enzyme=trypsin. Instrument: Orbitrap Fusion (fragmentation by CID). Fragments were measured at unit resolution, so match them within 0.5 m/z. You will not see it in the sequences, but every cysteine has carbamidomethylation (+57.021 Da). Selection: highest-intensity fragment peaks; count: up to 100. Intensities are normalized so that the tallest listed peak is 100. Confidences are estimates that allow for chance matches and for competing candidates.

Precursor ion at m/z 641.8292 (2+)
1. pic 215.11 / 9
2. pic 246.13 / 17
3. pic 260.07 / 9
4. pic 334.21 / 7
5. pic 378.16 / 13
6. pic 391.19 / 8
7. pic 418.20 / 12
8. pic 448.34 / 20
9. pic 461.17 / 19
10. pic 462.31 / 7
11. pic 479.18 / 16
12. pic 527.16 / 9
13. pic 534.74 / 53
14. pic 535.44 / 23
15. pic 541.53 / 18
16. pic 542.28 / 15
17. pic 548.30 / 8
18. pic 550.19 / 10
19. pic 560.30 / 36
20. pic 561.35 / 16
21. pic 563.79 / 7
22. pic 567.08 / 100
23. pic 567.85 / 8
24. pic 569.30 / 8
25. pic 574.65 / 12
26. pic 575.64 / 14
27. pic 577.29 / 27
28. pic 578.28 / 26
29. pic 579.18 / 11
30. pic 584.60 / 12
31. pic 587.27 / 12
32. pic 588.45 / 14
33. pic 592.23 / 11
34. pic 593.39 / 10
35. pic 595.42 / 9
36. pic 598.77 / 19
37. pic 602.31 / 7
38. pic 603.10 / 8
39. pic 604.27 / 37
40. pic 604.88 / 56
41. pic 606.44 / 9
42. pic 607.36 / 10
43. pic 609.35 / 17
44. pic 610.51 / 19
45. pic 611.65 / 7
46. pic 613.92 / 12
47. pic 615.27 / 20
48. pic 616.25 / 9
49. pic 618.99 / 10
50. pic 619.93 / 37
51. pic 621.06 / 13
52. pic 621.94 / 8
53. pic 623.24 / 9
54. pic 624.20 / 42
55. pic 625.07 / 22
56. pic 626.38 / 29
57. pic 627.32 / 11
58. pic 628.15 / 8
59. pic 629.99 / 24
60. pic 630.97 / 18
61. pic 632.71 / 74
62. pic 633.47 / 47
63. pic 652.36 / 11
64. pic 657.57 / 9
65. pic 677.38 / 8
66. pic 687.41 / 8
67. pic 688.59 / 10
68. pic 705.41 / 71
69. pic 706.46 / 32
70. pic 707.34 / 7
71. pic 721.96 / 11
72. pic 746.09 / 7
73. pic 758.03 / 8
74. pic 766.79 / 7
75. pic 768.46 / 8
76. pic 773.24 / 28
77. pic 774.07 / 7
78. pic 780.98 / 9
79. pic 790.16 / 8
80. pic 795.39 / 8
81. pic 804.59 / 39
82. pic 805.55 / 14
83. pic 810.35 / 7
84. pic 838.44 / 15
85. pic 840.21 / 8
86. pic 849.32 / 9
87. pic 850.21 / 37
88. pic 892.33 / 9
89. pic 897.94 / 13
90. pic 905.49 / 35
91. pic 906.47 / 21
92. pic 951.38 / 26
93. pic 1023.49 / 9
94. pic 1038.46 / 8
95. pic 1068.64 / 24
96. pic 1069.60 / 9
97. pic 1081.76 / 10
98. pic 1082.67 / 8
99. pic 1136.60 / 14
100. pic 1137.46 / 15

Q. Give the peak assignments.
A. b2 215.11, y2 260.07, b3 378.16, y3 391.19, y4 448.34, b4-H2O 461.17, b4-H2O iso1 462.31, b4 479.18, y9++ 534.74, b5-H2O or y5-NH3 560.30, y5 577.29, parent-H2O++ 632.71, y6-H2O 687.41, y6 705.41, y7 804.59, y7 iso1 805.55, b8 892.33, y8 905.49, y8 iso1 906.47, b9 1023.49, y9 1068.64, y9 iso1 1069.60, b10 1136.60

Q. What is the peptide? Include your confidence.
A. VDYTVQEGMLK
Certainty: very high

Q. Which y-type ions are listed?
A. y2, y3, y4, y5, y6, y7, y8 and y9.

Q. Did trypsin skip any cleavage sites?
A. No.

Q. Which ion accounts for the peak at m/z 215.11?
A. The ion observed at m/z 215.11 is b2. It represents the first 2 residues (VD), charge 1+.

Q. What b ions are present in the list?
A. b2, b3, b4, b8, b9 and b10.